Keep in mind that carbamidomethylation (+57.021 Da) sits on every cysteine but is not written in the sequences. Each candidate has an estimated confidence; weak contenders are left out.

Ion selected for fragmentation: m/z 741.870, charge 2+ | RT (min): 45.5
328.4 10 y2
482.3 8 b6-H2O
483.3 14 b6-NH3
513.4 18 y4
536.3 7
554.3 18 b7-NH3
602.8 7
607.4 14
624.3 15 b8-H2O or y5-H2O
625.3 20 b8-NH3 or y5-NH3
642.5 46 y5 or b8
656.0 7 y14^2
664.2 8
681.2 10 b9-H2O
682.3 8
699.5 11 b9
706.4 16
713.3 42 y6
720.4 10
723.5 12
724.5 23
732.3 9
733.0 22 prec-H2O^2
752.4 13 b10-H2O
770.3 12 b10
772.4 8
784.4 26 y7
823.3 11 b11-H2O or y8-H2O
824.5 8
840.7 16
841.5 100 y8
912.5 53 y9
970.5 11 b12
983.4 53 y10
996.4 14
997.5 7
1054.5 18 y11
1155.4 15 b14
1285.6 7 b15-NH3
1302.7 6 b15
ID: TAAANAAAGAAENAFR(+6) - 0.99
Mods: a heavy SILAC label on R16; Elemental formula: C55[13C]6H97N21O22; Monoisotopic mass: 1481.7318 Da; Backbone bonds with an ion: 10 of 15; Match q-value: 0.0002; Order not fixed by the main ion series: T1-A2, A3-N5, A11-E12, N13-A14

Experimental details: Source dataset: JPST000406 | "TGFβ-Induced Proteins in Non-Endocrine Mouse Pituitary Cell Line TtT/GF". The sample comes from Mus musculus. Experimental condition: strain: TtT/GF; material: cultured cells; silac mix: vehicle (light) and TGFβ (heavy); fraction: fraction 10. The peptides result from digestion with trypsin. Mass spectrometer used: LTQ Orbitrap. Fragment masses are of low resolution, good to about 0.5 m/z.